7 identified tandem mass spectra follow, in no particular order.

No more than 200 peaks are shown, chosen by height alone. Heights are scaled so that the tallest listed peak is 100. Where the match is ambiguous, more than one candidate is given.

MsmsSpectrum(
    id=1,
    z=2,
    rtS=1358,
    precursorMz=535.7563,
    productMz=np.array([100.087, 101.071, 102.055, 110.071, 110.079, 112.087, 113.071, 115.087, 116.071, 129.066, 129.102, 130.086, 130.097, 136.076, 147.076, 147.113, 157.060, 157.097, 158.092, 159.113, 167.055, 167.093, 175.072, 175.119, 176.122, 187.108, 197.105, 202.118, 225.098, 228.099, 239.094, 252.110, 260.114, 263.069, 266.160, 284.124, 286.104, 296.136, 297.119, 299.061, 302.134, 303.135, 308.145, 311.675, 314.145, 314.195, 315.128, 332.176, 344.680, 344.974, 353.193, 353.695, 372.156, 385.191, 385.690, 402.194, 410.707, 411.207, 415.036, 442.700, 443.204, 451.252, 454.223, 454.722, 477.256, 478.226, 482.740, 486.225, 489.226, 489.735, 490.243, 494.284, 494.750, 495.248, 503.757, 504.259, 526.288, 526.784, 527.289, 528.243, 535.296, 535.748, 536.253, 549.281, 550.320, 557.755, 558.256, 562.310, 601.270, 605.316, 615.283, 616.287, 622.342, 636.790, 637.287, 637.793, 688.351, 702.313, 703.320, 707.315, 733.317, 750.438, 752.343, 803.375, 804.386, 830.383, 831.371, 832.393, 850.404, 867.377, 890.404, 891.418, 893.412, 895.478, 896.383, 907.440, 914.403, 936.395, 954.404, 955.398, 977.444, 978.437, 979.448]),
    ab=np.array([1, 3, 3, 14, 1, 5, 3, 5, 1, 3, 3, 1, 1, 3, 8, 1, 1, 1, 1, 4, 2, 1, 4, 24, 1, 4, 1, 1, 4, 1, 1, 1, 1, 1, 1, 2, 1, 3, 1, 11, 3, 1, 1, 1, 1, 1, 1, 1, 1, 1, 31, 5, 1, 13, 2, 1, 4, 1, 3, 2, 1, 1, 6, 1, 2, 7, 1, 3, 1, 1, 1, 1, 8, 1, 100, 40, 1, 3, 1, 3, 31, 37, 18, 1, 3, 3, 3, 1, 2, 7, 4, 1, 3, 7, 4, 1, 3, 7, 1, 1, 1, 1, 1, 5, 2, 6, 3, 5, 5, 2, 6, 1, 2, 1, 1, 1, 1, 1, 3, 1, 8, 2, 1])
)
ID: VSDM(ox)GAYRR (confidence 99%)
Chemical formula: C43H71N15O15S
Taxon: Vibrio cholerae
Precursor neutral mass: 1069.498 Da
Annotated peaks:
  112.087 imm(R-NH3)
  136.076 imm(Y)
  158.092 y1-NH3
  159.113 a2
  175.119 y1
  176.122 y1 13C
  187.108 b2
  284.124 b3-H2O
  302.134 b3
  303.135 b3 13C
  311.675 y5++
  314.195 y2-NH3
  353.193 y6-CH4SO++
  353.695 y6-CH4SO++ 13C
  385.191 y6++
  385.690 y6++ 13C
  410.707 y7-CH4SO++
  411.207 y7-CH4SO++ 13C
  442.700 y7++
  443.204 y7++ 13C
  454.223 y8-CH4SO++
  454.722 y8-CH4SO++ 13C
  477.256 y3-NH3
  486.225 y8++
  494.284 y3
  503.757 prec-CH4SO++
  504.259 prec-CH4SO++ 13C
  605.316 y5-NH3
  622.342 y5
  752.343 y6-NH3
  832.393 b8-CH4SO
  867.377 y7-NH3
  896.383 b8
  907.440 y8-CH4SO
  954.404 y8-NH3

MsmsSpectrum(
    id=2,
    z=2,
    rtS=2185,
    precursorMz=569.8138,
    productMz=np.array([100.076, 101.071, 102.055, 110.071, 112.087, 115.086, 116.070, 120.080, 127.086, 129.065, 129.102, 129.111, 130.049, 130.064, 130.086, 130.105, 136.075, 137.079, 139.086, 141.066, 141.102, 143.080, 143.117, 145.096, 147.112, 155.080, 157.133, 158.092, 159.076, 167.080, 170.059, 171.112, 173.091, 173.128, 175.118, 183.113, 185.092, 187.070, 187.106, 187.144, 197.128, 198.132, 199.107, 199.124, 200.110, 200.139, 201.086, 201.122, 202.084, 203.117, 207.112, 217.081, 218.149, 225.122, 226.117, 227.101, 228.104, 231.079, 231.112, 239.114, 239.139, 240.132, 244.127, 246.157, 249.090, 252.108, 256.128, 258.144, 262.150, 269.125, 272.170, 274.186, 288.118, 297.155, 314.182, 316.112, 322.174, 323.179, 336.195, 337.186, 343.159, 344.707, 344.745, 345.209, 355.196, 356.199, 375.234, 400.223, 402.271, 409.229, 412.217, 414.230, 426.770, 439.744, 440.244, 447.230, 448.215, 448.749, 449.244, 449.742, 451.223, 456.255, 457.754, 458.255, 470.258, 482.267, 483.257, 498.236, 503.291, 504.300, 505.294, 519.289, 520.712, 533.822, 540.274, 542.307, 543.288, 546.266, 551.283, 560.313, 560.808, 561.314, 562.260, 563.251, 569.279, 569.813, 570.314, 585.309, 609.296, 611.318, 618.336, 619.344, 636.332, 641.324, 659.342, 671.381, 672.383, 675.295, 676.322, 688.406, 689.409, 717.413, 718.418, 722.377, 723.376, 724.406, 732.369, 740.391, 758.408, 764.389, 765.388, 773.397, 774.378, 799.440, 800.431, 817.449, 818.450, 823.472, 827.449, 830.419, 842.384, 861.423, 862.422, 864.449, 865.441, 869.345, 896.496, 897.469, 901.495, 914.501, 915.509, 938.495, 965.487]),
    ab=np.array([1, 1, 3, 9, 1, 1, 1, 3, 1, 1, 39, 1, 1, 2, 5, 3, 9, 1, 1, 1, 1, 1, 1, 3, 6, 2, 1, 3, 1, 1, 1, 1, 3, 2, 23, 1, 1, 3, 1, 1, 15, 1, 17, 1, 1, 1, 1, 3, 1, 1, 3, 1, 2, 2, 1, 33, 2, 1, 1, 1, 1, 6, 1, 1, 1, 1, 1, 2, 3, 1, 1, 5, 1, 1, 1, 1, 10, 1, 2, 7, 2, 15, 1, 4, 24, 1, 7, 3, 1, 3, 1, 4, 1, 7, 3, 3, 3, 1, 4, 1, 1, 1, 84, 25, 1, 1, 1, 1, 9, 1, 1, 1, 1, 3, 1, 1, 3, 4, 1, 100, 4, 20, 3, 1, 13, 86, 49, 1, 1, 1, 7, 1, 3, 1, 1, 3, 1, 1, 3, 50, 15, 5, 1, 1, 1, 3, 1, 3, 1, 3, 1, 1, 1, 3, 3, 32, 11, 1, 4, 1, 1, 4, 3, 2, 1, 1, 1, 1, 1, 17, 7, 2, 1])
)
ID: (pyro)-QLPEKGQTVR (confidence 99%)
Chemical formula: C49H83N15O16
Taxon: Vibrio cholerae
Precursor neutral mass: 1137.613 Da
Annotated peaks:
  101.071 imm(Q)
  102.055 imm(E)
  112.087 imm(R-NH3)
  129.111 imm(R)
  158.092 y1-NH3
  173.128 TV-CO internal
  175.118 y1
  183.113 TV-H2O internal
  197.128 a2
  198.132 a2 13C
  199.107 PE-CO internal
  200.110 PE-CO internal 13C
  201.122 TV internal
  207.112 b2-H2O
  225.122 b2
  227.101 PE internal
  228.104 PE internal 13C
  240.132 EK-H2O internal
  258.144 EK internal
  274.186 y2
  314.182 KGQ internal
  322.174 b3
  323.179 b3 13C
  336.195 y6-NH3++
  337.186 PEK-H2O internal
  344.707 y6++
  345.209 y6++ 13C
  355.196 PEK internal
  356.199 PEK internal 13C
  375.234 y3
  400.223 y7-H2O++
  409.229 y7++
  412.217 PEKG internal
  448.749 y8-H2O++
  449.244 y8-NH3++
  449.742 y8-NH3++ 13C
  457.754 y8++
  458.255 y8++ 13C
  503.291 y4
  504.300 y4 13C
  505.294 y9-H2O++
  540.274 PEKGQ internal
  542.307 y5-H2O
  543.288 y5-NH3
  560.313 y5
  561.314 y5 13C
  569.813 prec++
  570.314 prec++ 13C
  636.332 b6
  641.324 PEKGQT internal
  671.381 y6-NH3
  672.383 y6-NH3 13C
  688.406 y6
  689.409 y6 13C
  764.389 b7
  765.388 b7 13C
  799.440 y7-H2O
  817.449 y7
  818.450 y7 13C
  865.441 b8
  896.496 y8-H2O
  897.469 y8-NH3
  914.501 y8
  915.509 y8 13C

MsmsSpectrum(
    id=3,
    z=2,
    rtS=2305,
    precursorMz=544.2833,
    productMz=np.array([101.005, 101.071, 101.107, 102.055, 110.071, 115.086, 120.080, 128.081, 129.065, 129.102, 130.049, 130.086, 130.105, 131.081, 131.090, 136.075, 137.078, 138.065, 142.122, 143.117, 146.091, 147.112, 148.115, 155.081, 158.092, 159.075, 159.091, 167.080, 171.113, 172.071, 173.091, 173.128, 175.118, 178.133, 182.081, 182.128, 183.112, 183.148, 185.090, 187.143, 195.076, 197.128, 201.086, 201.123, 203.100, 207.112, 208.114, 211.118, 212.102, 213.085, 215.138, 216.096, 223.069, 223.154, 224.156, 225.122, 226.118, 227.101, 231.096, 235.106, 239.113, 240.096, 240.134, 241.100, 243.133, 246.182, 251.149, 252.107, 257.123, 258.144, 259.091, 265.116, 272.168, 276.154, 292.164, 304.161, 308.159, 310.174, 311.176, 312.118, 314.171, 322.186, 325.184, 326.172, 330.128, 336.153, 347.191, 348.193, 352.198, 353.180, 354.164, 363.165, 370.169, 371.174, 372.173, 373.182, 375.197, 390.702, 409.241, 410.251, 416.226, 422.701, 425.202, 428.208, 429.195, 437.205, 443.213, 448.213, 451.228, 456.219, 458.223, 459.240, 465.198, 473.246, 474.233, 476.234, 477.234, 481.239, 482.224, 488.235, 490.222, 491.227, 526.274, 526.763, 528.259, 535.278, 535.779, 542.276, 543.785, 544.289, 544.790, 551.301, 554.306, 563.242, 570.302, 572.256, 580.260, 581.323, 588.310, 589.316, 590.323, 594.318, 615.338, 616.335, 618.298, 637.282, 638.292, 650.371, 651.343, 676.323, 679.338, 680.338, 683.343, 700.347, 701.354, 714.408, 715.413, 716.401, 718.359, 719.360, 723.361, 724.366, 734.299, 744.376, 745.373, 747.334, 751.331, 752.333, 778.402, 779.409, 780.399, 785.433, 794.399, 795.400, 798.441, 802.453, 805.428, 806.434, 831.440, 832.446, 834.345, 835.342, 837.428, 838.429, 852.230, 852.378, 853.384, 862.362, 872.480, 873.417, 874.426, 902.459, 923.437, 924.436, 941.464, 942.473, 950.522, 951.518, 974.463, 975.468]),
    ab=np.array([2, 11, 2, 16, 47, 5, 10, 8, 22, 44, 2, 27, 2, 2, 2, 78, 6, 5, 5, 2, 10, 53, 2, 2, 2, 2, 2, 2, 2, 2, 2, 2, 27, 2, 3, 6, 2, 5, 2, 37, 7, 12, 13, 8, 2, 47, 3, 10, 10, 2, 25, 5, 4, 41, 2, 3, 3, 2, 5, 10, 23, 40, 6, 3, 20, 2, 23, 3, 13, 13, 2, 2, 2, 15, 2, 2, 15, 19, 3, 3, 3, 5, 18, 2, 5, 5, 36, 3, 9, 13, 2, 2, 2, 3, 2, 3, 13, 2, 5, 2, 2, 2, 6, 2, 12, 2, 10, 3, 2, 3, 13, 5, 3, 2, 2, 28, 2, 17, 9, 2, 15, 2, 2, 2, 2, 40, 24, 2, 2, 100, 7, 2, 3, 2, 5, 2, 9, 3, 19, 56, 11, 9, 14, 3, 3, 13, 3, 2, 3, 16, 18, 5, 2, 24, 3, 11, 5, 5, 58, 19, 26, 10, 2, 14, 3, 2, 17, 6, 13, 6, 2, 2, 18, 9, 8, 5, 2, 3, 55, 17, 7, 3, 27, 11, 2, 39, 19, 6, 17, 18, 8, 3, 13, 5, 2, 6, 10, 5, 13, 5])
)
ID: QQIELEAEK (confidence 99%)
Chemical formula: C46H78N12O18
Taxon: Vibrio cholerae
Precursor neutral mass: 1086.552 Da
Annotated peaks:
  101.071 a1
  101.107 imm(K)
  102.055 imm(E)
  129.102 y1-H2O
  130.086 y1-NH3
  130.105 y1-H2O 13C
  131.090 y1-NH3 13C
  147.112 y1
  148.115 y1 13C
  239.113 b2-H2O
  240.096 b2-NH3
  241.100 b2-NH3 13C
  257.123 b2
  258.144 y2-H2O
  276.154 y2
  312.118 EAE-H2O internal
  314.171 LEA internal
  330.128 EAE internal
  347.191 y3
  348.193 y3 13C
  352.198 b3-H2O
  353.180 b3-NH3
  354.164 ELE-H2O internal
  372.173 ELE internal
  416.226 y7++
  443.213 ELEA internal
  458.223 y4-H2O
  476.234 y4
  477.234 y4 13C
  481.239 b4-H2O
  482.224 b4-NH3
  535.278 prec-H2O++
  535.779 prec-H2O++ 13C
  589.316 y5
  590.323 y5 13C
  594.318 b5-H2O
  700.347 y6-H2O
  701.354 y6-H2O 13C
  718.359 y6
  719.360 y6 13C
  723.361 b6-H2O
  724.366 b6-H2O 13C
  794.399 b7-H2O
  795.400 b7-H2O 13C
  831.440 y7
  832.446 y7 13C
  923.437 b8-H2O
  924.436 b8-H2O 13C
  942.473 y8-NH3

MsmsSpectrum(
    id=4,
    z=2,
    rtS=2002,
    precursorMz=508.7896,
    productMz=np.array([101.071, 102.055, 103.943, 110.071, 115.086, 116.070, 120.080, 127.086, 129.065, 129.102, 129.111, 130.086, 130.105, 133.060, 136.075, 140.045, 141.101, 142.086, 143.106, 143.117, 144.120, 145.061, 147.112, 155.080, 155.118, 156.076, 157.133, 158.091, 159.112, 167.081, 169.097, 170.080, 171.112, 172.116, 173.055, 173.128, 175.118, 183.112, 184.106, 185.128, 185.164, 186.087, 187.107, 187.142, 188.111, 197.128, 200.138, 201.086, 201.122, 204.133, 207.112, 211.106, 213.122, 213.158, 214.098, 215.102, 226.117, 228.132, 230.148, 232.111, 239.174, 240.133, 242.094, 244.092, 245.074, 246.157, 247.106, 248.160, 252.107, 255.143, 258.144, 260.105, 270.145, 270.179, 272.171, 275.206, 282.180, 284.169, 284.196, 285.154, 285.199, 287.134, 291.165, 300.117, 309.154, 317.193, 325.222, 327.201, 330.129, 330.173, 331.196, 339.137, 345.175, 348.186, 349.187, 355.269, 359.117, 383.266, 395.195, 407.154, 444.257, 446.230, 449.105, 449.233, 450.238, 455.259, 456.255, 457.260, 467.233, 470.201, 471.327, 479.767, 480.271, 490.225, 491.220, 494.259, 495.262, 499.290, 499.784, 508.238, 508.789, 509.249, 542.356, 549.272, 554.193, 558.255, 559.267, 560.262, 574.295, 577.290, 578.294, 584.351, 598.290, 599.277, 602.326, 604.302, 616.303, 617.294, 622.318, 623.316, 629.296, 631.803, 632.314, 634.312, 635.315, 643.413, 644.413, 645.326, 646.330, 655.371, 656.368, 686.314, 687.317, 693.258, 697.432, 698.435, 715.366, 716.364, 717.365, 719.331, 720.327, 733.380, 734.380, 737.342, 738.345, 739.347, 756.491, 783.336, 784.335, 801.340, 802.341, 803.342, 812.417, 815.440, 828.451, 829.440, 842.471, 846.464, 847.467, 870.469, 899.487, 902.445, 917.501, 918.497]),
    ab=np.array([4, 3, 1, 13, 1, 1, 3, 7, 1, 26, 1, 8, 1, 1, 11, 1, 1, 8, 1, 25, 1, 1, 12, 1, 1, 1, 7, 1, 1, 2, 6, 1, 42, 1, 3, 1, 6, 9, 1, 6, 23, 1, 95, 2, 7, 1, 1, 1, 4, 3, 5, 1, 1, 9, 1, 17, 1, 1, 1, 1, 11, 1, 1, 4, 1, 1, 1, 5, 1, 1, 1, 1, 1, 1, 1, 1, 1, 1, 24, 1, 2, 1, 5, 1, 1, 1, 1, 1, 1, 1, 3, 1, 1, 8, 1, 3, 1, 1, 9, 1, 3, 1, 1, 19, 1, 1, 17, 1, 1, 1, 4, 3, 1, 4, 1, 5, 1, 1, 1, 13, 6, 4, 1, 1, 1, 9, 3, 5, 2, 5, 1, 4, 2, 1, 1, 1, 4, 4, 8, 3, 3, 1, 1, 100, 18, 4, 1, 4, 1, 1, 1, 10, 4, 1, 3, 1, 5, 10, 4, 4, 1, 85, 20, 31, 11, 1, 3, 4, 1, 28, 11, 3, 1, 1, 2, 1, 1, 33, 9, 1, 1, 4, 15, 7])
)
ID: VAIVGQTGSGK (confidence 99%)
Chemical formula: C43H77N13O15
Taxon: Vibrio cholerae
Precursor neutral mass: 1015.565 Da
Annotated peaks:
  101.071 imm(Q)
  129.102 y1-H2O
  130.086 y1-NH3
  130.105 y1-H2O 13C
  143.117 a2
  144.120 a2 13C
  145.061 GS internal
  147.112 y1
  157.133 AI-CO internal
  158.091 GQ-CO internal
  171.112 b2
  172.116 b2 13C
  185.128 AI internal
  185.164 IV-CO internal
  186.087 GQ internal
  187.107 y2-NH3
  188.111 y2-NH3 13C
  204.133 y2
  213.158 IV internal
  270.179 IVG internal
  284.196 b3
  285.154 VGQ internal
  285.199 b3 13C
  287.134 GQT internal
  291.165 y3
  330.173 y4-H2O
  348.186 y4
  349.187 y4 13C
  355.269 a4
  383.266 b4
  449.233 y5
  450.238 y5 13C
  499.784 prec-H2O++
  508.789 prec++
  560.262 y6-NH3
  577.290 y6
  578.294 y6 13C
  616.303 y7-H2O
  634.312 y7
  635.315 y7 13C
  715.366 y8-H2O
  733.380 y8
  734.380 y8 13C
  828.451 y9-H2O
  829.440 y9-NH3
  842.471 a10
  846.464 y9
  847.467 y9 13C
  870.469 b10
  899.487 y10-H2O
  917.501 y10
  918.497 y10 13C

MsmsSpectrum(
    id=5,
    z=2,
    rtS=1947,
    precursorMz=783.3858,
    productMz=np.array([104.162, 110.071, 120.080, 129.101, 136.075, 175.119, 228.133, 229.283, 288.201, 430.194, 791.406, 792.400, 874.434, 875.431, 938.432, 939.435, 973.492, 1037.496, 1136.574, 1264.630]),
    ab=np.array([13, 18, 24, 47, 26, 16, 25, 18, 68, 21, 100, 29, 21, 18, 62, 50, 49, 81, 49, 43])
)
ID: DSVGAVVM(ox)GPYADLR (confidence 99%)
Chemical formula: C67H108N18O23S
Taxon: Vibrio cholerae
Precursor neutral mass: 1564.757 Da
Annotated peaks:
  136.075 imm(Y)
  175.119 y1
  228.133 VGA internal
  288.201 y2
  430.194 b5
  791.406 y7
  874.434 y8-CH4SO
  875.431 y8-CH4SO 13C
  938.432 y8
  939.435 y8 13C
  1037.496 y9
  1136.574 y10
  1264.630 y12

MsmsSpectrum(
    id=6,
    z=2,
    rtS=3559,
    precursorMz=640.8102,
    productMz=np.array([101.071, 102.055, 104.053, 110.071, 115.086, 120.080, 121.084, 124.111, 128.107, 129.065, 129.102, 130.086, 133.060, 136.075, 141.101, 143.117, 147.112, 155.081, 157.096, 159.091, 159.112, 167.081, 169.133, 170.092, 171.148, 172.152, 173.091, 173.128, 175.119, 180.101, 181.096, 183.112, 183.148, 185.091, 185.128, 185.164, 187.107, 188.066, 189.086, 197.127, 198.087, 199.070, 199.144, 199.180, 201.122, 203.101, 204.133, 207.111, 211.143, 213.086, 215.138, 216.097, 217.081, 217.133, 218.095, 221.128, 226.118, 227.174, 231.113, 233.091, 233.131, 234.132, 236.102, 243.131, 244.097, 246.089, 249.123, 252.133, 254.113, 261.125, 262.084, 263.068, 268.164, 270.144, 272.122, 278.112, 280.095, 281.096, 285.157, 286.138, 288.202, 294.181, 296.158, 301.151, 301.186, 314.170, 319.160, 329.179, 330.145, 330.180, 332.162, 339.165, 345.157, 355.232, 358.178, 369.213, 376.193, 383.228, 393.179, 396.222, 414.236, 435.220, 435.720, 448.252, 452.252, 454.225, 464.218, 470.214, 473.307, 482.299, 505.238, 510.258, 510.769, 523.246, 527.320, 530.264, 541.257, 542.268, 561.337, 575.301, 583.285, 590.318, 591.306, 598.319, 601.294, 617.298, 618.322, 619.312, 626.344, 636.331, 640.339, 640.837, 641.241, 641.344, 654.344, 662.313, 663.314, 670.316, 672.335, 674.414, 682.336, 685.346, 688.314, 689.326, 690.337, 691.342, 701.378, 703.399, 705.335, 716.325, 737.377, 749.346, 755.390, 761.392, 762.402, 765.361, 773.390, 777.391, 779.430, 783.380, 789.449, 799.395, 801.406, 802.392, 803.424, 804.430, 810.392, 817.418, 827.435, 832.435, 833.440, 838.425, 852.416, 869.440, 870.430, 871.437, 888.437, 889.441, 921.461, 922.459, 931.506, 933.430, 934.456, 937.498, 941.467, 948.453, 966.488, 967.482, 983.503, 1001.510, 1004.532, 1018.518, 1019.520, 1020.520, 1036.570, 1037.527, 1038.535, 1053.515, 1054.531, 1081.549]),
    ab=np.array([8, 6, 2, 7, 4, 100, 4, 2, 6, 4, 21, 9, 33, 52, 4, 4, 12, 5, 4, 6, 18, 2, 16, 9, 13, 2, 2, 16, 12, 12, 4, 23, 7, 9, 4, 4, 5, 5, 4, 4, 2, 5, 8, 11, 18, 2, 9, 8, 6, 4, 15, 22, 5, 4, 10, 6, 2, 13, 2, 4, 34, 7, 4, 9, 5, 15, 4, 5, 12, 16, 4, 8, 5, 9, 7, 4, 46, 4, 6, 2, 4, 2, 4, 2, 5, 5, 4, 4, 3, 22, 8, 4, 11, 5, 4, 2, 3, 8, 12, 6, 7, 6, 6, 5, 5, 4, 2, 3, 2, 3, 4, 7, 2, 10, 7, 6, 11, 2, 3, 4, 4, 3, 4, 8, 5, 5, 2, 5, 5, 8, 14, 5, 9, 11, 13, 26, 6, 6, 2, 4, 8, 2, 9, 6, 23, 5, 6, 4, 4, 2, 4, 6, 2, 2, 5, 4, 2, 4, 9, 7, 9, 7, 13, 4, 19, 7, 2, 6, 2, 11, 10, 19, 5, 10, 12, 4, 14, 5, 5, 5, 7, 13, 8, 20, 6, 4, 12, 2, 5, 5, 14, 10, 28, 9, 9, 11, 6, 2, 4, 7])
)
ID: VTFPSSPTALM(ox)N (confidence 99%)
Chemical formula: C56H89N13O19S
Taxon: Vibrio cholerae
Precursor neutral mass: 1279.606 Da
Annotated peaks:
  104.053 imm(M)
  120.080 imm(F)
  121.084 imm(F) 13C
  133.060 y1
  173.128 a2
  183.112 b2-H2O
  201.122 b2
  216.097 y2-CH4SO
  252.133 PTA-H2O internal
  254.113 PSS-H2O internal
  262.084 y2-H2O
  263.068 y2-NH3
  270.144 PTA internal
  272.122 PSS internal
  280.095 y2
  281.096 y2 13C
  286.138 SPT internal
  329.179 y3-CH4SO
  330.180 b3-H2O
  332.162 ALM(ox) internal
  383.228 PTAL internal
  393.179 y3
  464.218 y4
  530.264 PTALM(ox) internal
  541.257 PSSPTA internal
  598.319 y6-CH4SO
  601.294 b6-H2O
  662.313 y6
  663.314 y6 13C
  685.346 y7-CH4SO
  749.346 y7
  799.395 b8-H2O
  870.430 b9-H2O
  871.437 b9-H2O 13C
  888.437 b9
  889.441 b9 13C
  933.430 y9

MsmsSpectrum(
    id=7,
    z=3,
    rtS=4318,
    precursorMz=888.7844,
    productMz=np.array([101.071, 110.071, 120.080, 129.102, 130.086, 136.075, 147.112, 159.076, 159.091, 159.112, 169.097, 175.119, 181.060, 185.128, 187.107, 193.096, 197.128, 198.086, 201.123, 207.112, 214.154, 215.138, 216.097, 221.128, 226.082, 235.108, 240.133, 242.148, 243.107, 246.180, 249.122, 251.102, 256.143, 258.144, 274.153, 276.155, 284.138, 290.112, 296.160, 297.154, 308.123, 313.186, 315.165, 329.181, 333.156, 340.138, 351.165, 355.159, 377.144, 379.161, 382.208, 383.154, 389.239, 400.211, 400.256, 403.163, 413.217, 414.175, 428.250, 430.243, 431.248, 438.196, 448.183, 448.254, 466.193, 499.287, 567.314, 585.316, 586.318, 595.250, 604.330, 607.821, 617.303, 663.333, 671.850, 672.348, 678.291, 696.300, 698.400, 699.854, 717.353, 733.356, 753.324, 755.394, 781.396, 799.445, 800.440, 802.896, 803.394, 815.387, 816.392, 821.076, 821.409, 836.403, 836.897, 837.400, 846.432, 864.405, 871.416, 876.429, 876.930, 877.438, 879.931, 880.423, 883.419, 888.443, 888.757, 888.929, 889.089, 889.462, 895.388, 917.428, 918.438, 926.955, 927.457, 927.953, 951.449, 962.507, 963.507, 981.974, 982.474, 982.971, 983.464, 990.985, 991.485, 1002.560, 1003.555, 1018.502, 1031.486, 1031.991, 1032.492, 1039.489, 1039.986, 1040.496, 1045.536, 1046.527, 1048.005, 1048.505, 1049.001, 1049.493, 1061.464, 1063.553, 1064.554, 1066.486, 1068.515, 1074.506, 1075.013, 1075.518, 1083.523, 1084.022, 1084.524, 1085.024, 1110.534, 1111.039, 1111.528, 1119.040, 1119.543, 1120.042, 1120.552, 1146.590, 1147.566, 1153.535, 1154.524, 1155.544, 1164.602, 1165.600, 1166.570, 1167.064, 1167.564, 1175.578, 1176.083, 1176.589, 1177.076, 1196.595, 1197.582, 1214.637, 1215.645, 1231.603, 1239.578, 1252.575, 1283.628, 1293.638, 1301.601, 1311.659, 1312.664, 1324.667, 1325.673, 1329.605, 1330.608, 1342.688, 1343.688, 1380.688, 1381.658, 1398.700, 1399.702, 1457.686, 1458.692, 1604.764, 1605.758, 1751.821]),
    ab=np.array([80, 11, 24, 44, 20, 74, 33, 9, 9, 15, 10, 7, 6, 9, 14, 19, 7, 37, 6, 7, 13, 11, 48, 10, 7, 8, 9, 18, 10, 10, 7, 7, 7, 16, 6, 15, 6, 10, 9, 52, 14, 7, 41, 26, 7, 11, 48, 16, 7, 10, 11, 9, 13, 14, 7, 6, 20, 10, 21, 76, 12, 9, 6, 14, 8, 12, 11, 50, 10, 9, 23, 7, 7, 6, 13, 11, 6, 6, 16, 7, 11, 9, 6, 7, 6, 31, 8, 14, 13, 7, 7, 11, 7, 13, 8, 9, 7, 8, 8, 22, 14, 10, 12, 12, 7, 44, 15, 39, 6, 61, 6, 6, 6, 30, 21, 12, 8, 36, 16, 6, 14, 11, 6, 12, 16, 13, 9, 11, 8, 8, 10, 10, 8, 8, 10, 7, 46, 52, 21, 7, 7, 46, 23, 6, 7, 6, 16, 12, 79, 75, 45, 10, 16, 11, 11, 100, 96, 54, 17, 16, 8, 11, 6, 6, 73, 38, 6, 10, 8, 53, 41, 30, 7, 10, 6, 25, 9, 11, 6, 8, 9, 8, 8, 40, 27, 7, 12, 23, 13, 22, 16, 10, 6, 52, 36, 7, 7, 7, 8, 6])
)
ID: VSQLAANQTFFDQPDRIESQLEK (confidence 99%)
Chemical formula: C116H182N32O40
Taxon: Vibrio cholerae
Precursor neutral mass: 2663.331 Da
Annotated peaks:
  101.071 imm(Q)
  120.080 imm(F)
  129.102 y1-H2O
  130.086 y1-NH3
  147.112 y1
  159.112 a2
  169.097 b2-H2O
  187.107 b2
  258.144 y2-H2O
  276.155 y2
  297.154 b3-H2O
  313.186 QLA internal
  315.165 b3
  329.181 SQL internal
  389.239 y3
  400.256 a4
  428.250 b4
  499.287 b5
  604.330 y5
  607.821 y10++
  663.333 y11-NH3++
  671.850 y11++
  672.348 y11++ 13C
  802.896 y13++
  803.394 y13++ 13C
  876.429 y14++
  876.930 y14++ 13C
  877.438 y14++ 13C2
  926.955 y15++
  927.457 y15++ 13C
  927.953 y15++ 13C2
  981.974 y16-H2O++
  982.474 y16-NH3++
  982.971 y16-NH3++ 13C
  983.464 y16-NH3++ 13C2
  990.985 y16++
  991.485 y16++ 13C
  1002.560 y8
  1003.555 y8 13C
  1039.489 y17-NH3++
  1039.986 y17-NH3++ 13C
  1040.496 y17-NH3++ 13C2
  1048.005 y17++
  1048.505 y17++ 13C
  1049.001 y17++ 13C2
  1075.013 y18-NH3++
  1075.518 y18-NH3++ 13C
  1083.523 y18++
  1084.022 y18++ 13C
  1084.524 y18++ 13C2
  1085.024 y18++ 13C3
  1110.534 y19-NH3++
  1111.039 y19-NH3++ 13C
  1119.040 y19++
  1119.543 y19++ 13C
  1120.042 y19++ 13C2
  1120.552 y19++ 13C3
  1166.570 y20-H2O++
  1167.064 y20-NH3++
  1167.564 y20-NH3++ 13C
  1175.578 y20++
  1176.083 y20++ 13C
  1176.589 y20++ 13C2
  1214.637 y10
  1215.645 y10 13C
  1325.673 y11-NH3
  1342.688 y11
  1343.688 y11 13C

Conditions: The sample comes from Vibrio cholerae O1 biovar El Tor str. N16961. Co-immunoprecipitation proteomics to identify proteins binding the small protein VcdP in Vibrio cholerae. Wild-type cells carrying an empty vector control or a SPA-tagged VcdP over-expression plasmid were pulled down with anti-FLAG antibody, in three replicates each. Sample conditions: material: cell lysate immunoprecipitate; genotype: wild type with SPA-tagged vcdP over-expression plasmid; treatment: anti-FLAG pull-down; medium: LB; time: mid-log phase. The peptides result from digestion with trypsin. Mass spectrometer: Q Exactive Plus. Fragmentation method: HCD.